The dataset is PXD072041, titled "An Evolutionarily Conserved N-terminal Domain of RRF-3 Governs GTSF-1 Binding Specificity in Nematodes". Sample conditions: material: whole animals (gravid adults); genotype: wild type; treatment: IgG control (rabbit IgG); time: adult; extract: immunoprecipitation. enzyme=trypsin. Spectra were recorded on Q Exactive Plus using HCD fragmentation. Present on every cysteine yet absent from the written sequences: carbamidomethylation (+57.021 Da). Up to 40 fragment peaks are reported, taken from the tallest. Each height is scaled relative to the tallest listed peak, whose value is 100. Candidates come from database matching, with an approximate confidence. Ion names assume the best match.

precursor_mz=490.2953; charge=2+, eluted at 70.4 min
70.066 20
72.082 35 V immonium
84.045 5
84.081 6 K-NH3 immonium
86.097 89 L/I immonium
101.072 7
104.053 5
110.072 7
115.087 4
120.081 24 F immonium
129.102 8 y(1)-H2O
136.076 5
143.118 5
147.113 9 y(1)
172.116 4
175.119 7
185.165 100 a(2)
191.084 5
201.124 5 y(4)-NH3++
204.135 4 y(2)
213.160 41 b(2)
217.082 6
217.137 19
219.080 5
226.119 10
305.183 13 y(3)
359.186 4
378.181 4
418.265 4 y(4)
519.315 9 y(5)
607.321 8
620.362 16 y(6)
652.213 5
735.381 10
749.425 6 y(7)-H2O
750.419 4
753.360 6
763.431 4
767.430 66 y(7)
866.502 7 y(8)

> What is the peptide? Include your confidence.
LVFTTITGK
Posterior probability: 0.99
Other contenders: none